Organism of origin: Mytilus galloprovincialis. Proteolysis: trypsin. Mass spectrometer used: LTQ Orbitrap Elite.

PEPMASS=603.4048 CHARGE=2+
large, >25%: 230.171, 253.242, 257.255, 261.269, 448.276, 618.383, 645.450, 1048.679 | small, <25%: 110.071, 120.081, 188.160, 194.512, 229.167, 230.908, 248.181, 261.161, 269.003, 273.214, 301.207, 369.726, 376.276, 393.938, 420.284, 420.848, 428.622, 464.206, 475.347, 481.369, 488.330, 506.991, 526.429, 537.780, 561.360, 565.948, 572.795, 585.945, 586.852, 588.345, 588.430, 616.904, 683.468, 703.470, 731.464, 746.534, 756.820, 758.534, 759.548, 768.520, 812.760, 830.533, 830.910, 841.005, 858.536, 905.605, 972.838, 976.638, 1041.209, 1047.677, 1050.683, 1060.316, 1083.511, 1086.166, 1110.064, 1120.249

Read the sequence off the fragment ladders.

The neutral mass calculated from the precursor m/z 603.4048 and charge 2+ is 1204.795 Da.

The y ladder begins at 19.018 (water plus a proton) and is read from the C-terminus:
y1 376.276: +357.258 = K(+229.16)
y2 475.347: +99.071 = V
y3 588.430: +113.083 = L/I
y4 645.450: +57.020 = G
y5 758.534: +113.084 = L/I
y6 905.605: +147.071 = F
Beyond the last y ion, up to the whole peptide (MH+): 300.20 = A with the terminal +229.16

b ions, from the N-terminus, starting at a proton (1.007):
b1 301.207: +300.200 = A with the terminal +229.16
b2 448.276: +147.069 = F
b3 561.360: +113.084 = L/I
b4 618.383: +57.023 = G
b5 731.464: +113.081 = L/I
b6 830.533: +99.069 = V
(MH+ - H2O) less the final b ion: 357.26 = K(+229.16)

With a calculated mass of 1204.795 Da, [+229.1629]-AFIGLVK[+229.1629] is the matched peptide. Caveat: nothing in these steps tells L from I.

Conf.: 99%
Assigned peaks: 120.081 F immonium, 230.171 cleaved tag, 273.214 a1, 301.207 b1, 376.276 y1, 420.284 a2, 448.276 b2, 475.347 y2, 561.360 b3, 588.430 y3, 618.383 b4, 645.450 y4, 703.470 a5, 731.464 b5, 758.534 y5, 830.533 b6, 905.605 y6